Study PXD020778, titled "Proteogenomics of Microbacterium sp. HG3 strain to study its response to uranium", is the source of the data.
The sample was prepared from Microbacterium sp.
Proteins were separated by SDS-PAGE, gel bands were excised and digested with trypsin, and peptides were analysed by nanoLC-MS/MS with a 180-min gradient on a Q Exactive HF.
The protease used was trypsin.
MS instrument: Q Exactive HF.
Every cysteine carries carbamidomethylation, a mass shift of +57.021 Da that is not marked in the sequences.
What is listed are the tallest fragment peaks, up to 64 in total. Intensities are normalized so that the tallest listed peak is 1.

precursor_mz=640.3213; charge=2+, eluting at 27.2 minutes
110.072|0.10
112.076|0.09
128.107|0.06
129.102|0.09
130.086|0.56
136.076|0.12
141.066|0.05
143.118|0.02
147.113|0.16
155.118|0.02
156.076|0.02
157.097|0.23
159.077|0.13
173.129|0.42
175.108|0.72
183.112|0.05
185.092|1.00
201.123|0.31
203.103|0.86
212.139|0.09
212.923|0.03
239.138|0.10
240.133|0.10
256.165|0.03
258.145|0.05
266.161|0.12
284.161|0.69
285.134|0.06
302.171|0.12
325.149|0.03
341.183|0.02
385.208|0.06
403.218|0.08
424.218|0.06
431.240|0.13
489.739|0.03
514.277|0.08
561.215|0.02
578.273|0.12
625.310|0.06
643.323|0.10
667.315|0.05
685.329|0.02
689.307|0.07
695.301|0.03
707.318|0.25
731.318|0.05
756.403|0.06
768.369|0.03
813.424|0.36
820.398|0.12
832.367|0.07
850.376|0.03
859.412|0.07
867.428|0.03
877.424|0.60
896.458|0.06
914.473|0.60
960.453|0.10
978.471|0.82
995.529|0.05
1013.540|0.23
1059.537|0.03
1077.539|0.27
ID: TTVTGIEM[+15.9949]FHK, very high
Modifications: oxidation on M8; Elemental formula: C56H90N14O18S; Monoisotopic mass: 1278.6278 Da; Mass error: +0.2 ppm; Matched intensity: 88%; Backbone bonds with an ion: 8 of 10
Peaks accounted for:
* 147.113 = y1
* 431.240 = y3
* 578.273 = y4
* 707.318 = y5
* 820.398 = y6
* 877.424 = y7
* 978.471 = y8
* 489.739 = y8(2+)
* 1077.539 = y9
* 203.103 = b2
* 302.171 = b3
* 403.218 = b4
* 129.102 = y1-H2O
* 130.086 = y1-NH3
* 266.161 = y2-H2O
* 514.277 = y4-CH4SO
* 643.323 = y5-CH4SO
* 689.307 = y5-H2O
* 756.403 = y6-CH4SO
* 813.424 = y7-CH4SO
* 859.412 = y7-H2O
* 914.473 = y8-CH4SO
* 960.453 = y8-H2O
* 1013.540 = y9-CH4SO
* 1059.537 = y9-H2O
* 185.092 = b2-H2O
* 284.161 = b3-H2O
* 385.208 = b4-H2O
* 175.108 = a2
* 141.066 = int TG-H2O
* 159.077 = int TG
* 173.129 = int TV-CO
* 183.112 = int TV-H2O
* 201.123 = int TV
* 240.133 = int VTG-H2O
* 258.145 = int VTG
* 285.134 = int FH
* 561.215 = int EM[+15.9949]FH
* 110.072 = H immonium